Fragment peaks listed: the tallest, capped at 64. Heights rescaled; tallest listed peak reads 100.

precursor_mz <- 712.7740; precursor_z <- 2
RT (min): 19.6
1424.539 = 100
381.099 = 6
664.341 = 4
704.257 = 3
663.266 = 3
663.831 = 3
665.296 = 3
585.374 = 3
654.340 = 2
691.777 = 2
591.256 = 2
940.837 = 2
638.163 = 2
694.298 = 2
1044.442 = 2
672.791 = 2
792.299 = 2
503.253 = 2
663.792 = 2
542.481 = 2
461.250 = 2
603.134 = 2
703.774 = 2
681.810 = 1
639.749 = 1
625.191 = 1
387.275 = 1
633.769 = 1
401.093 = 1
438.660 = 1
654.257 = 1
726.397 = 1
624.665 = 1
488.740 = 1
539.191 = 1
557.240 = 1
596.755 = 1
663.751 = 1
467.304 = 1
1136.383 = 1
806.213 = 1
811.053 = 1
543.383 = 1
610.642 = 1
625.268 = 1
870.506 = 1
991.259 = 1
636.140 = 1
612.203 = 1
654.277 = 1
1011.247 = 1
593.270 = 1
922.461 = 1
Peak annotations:
- b2, 381.099
- y5, 503.253
- y10(2+), 591.256
- precursor-98(2+), 663.792
- precursor-18(2+), 703.774
- precursor-17(2+), 704.257
- y7-18, 726.397
- y9, 1044.442
- b8, 1136.383
- precursor, 1424.539
Matches:
- Y[Phospho]HGY[Phospho]QLVDGGR | 90%
Modifications: phosphorylation on Y1 and phosphorylation on Y4; Formula: C56H83N17O23P2; Calculated mass: 1423.5323 Da; Precursor error: +0.8 ppm; Explained intensity: 64%; Backbone bonds with an ion: 4 of 10; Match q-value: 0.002; Taxon: Homo sapiens; Order not shown by the fragments: G3-L6, V7-D8, G9-R11

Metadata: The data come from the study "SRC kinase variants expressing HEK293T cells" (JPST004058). The biological material was derived from Homo sapiens. For digestion, trypsin was used.